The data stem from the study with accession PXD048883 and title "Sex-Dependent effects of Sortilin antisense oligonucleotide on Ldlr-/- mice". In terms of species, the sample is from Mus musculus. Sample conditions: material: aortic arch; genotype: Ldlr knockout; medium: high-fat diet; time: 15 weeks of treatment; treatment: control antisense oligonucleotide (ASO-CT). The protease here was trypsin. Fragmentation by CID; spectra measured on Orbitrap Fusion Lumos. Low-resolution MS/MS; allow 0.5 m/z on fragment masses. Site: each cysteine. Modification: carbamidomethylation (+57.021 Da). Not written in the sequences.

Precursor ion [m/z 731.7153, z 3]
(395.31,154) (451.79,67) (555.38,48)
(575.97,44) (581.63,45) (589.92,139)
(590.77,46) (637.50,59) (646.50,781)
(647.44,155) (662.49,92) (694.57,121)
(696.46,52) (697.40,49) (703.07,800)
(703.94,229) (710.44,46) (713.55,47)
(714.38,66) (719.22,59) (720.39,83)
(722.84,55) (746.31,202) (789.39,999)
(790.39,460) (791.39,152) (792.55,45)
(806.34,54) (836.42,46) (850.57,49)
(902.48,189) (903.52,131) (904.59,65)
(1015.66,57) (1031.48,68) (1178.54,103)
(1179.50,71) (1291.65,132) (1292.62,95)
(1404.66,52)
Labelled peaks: nothing assigned
Proposed peptide: no confident match